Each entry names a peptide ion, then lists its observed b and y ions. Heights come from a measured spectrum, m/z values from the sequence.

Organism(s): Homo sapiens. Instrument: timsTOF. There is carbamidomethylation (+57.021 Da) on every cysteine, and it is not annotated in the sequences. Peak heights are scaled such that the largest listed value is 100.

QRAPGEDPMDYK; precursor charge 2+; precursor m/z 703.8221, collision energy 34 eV
'310.176','66' y2|'425.203','39' y3|'653.296','61' y5|'754.348','100' b7|'1051.440','64' y9

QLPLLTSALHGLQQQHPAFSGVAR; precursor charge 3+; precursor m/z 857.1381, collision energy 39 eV
'452.287','42' b4|'565.371','51' b5|'599.310','63' y11 2+|'636.346','26' y6|'663.339','42' y12 2+
'666.419','40' b6|'707.383','80' y7|'748.392','66' y14 2+|'753.451','21' b7|'804.436','26' y8
'814.960','64' b15 2+|'816.921','100' y15 2+|'908.982','69' y17 2+|'937.572','58' b9|'941.495','80' y9
'952.498','64' y18 2+|'1003.022','63' y19 2+|'1059.564','58' y20 2+|'1069.554','31' y10|'1074.631','28' b10
'1131.652','39' b11|'1164.632','19' y22 2+|'1197.612','23' y11

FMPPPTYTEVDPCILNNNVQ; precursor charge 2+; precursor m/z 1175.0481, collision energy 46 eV
'360.188','83' y3|'473.222','74' b4|'474.231','61' y4|'588.274','51' y5|'701.358','100' y6
'814.442','49' y7|'834.385','47' b7|'935.433','46' b8|'1064.476','38' b9|'1071.525','40' y9
'1163.544','67' b10|'1186.552','53' y10|'1278.571','35' b11|'1285.620','30' y11|'1535.655','32' b13

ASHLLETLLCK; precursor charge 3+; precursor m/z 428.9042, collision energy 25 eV
'296.135','51' b3|'307.143','100' y2|'326.177','74' b6 2+|'409.219','93' b4|'420.228','44' y3
'522.303','58' b5|'533.312','51' y4|'607.334','54' y10 2+|'634.359','75' y5|'651.346','65' b6
'752.394','33' b7|'763.402','50' y6|'876.486','25' y7|'989.570','19' y8

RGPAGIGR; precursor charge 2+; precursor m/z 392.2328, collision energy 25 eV
'232.140','27' y2|'345.224','13' y3|'382.220','41' b4|'402.246','34' y4|'439.241','94' b5
'473.283','32' y5|'552.325','34' b6|'570.336','51' y6|'609.347','41' b7|'627.357','100' y7

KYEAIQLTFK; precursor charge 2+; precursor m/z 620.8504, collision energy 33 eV
'292.166','89' b2|'294.181','37' y2|'395.229','69' y3|'421.208','43' b3|'492.245','39' b4
'508.313','64' y4|'605.329','57' b5|'636.372','28' y5|'733.388','95' b6|'749.456','49' y6
'820.493','54' y7|'846.472','37' b7|'947.520','41' b8|'949.535','41' y8|'1094.588','26' b9
'1112.599','100' y9

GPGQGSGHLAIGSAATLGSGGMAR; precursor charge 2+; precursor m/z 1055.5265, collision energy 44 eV
'541.237','88' b7|'791.379','100' b9|'862.417','100' b10|'975.501','59' b11|'1119.554','75' b13
'1135.552','88' y13|'1248.636','93' y14

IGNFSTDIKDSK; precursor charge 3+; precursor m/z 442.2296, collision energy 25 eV
'234.145','31' y2|'285.156','36' b3|'295.679','34' y5 2+|'349.172','46' y3|'403.716','59' y7 2+
'432.224','37' b4|'477.267','46' y4|'520.767','67' y9 2+|'577.788','51' y10 2+|'590.351','100' y5
'606.299','57' y11 2+|'620.304','27' b6|'705.378','60' y6|'735.331','39' b7|'806.425','64' y7
'893.457','56' y8|'1040.526','22' y9

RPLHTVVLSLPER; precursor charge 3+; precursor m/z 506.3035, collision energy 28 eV
'303.180','100' b5 2+|'304.162','49' y2|'352.714','93' b6 2+|'367.245','52' b3|'401.214','70' y3
'402.248','53' b7 2+|'458.790','70' b8 2+|'504.304','37' b4|'507.303','63' y9 2+|'514.298','52' y4
'601.330','82' y5|'605.352','45' b5|'680.901','61' y12 2+|'704.420','98' b6|'714.414','71' y6
'803.489','31' b7|'813.483','37' y7|'912.551','20' y8|'1003.605','22' b9